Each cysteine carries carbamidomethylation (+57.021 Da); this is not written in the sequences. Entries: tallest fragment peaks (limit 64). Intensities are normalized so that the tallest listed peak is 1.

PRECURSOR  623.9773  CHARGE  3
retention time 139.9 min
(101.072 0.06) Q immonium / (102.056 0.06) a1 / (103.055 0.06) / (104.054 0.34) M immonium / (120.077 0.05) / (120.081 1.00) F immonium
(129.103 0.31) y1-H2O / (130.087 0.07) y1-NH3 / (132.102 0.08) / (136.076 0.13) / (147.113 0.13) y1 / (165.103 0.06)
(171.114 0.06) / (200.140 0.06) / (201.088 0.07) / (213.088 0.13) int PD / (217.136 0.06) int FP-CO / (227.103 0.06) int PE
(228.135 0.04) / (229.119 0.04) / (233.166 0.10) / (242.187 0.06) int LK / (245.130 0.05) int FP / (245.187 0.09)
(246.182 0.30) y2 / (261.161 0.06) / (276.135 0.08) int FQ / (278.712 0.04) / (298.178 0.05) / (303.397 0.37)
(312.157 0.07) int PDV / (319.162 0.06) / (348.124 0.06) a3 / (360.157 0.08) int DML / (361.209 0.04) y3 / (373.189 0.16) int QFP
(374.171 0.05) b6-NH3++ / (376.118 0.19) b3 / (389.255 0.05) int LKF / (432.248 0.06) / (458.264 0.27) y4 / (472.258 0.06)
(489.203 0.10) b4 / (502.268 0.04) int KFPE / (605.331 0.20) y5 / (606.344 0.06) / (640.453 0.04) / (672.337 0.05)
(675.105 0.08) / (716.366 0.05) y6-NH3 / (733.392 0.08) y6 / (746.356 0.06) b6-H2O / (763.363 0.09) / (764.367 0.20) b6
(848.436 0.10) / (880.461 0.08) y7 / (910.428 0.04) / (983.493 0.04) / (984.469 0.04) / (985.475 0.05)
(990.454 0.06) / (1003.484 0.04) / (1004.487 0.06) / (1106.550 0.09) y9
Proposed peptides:
1. [Formyl]-TDMLKFPEFQFPDVK [highly likely]
Error: +4.4 ppm | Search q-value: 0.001 | Protein match: ATP synthase-coupling factor 6, mitochondrial (ATPsynCF6, Q24407)

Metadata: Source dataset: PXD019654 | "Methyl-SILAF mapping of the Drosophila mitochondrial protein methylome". The biological material was derived from Drosophila melanogaster. Digested with trypsin. Peptides were fragmented with HCD.